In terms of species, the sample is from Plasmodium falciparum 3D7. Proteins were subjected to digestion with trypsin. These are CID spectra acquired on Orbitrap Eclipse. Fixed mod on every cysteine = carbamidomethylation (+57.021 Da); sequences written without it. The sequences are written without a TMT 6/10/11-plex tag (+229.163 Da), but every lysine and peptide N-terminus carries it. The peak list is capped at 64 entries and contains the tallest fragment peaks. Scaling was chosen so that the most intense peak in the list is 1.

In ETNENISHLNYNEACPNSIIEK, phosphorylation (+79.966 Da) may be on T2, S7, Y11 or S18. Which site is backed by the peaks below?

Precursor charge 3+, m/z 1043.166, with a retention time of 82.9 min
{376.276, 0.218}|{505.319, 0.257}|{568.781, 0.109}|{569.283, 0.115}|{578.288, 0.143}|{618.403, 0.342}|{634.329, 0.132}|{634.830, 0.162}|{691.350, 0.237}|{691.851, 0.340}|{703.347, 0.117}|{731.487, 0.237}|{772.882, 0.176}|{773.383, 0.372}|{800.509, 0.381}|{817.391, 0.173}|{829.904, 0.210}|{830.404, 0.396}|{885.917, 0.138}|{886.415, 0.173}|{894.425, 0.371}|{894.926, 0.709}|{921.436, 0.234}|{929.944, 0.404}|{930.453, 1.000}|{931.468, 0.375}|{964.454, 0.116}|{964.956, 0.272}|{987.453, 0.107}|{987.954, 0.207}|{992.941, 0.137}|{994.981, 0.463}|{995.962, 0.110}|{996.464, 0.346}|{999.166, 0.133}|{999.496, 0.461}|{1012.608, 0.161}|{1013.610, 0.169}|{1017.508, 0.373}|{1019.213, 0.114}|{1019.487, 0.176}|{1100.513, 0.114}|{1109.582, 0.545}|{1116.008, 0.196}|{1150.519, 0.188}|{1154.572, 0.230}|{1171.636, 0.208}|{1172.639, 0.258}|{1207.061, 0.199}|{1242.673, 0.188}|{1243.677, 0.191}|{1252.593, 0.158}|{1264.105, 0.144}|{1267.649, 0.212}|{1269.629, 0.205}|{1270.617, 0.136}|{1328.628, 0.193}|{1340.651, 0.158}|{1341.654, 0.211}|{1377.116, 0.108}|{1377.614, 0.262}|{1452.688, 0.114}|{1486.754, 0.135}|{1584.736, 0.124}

Site assignment: S18 (ETNENISHLNYNEACPNS(+79.97)IIEK). b13++ at 894.425, b14++ at 929.944 and y7 at 1109.582: consistent with S18, not with Y11. S18 accounts for b14++ at 929.944, b7 at 1017.508 and y7 at 1109.582, which S7 cannot do. Modification at S18 explains b14++ at 929.944, b7 at 1017.508 and y7 at 1109.582; modification at T2 does not.

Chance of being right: 99%
Matched peaks:
mz,ion
376.276,y1
505.319,y2
568.781,b8-H2O++
569.283,b8-H2O++ 13C
618.403,y3
634.329,b9++
634.830,b9++ 13C
691.350,b10++
691.851,b10++ 13C
703.347,b4
731.487,y4
772.882,b11++
800.509,y5-H3PO4
817.391,b5
829.904,b12++
830.404,b12++ 13C
885.917,b13-NH3++
886.415,b13-NH3++ 13C
894.425,b13++
894.926,b13++ 13C
921.436,b14-NH3++
929.944,b14++
999.496,b7-H2O
1017.508,b7
1109.582,y7
1154.572,b8
1171.636,y8-H3PO4
1172.639,y8-H3PO4 13C
1242.673,y9-H3PO4
1243.677,y9-H3PO4 13C
1252.593,y8-NH3
1267.649,b9
1340.651,y9
1341.654,y9 13C